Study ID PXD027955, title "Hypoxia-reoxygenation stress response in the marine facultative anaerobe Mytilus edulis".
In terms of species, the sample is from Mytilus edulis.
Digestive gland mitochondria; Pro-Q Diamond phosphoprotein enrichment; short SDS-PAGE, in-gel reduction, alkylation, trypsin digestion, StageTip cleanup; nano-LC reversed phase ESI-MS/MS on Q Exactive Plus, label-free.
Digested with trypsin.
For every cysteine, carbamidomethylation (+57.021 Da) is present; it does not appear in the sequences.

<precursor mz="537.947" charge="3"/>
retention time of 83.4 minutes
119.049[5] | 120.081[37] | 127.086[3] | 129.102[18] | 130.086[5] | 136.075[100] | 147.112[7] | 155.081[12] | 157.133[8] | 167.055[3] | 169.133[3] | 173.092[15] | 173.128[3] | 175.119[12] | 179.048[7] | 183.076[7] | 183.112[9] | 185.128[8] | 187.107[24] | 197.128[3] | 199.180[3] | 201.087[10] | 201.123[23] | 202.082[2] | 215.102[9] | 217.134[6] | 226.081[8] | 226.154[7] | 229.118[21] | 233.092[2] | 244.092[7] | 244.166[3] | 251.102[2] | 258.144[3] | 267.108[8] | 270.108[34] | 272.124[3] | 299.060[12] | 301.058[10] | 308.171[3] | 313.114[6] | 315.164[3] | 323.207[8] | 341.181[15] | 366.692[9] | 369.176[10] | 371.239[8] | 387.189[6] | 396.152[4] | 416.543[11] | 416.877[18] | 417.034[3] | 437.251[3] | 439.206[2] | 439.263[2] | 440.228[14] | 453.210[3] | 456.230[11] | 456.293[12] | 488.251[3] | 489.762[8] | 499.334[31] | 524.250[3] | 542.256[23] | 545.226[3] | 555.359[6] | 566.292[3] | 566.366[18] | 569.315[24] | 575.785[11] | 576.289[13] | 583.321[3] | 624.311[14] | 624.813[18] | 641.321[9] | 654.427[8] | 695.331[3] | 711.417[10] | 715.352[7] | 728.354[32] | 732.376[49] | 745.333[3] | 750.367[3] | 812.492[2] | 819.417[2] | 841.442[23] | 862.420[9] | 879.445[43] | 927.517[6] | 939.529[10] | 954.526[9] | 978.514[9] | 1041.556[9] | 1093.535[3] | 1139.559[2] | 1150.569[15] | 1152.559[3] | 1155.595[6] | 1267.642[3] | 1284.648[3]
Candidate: IDVENSLLSVHEEK
Probability: 0.99
Modified residues: none
Chemical formula: C69H114N18O26
Calculated monoisotopic mass: 1610.8152 Da
Intensity explained: 18%
Bond coverage: 10 of 13
Taxon: Mytilus edulis
Neutral mass: 1610.819 Da
Residues the ladder does not order: I1-D2, H11-E13
Identified fragments:
mz,ion
147.11,y1
542.26,y4
641.32,y5
728.35,y6
841.44,y7
954.53,y8
1041.56,y9
1155.60,y10
1284.65,y11
229.12,b2
129.10,y1-H2O
130.09,y1-NH3
258.14,y2-H2O
387.19,y3-H2O
524.25,y4-H2O
201.12,a2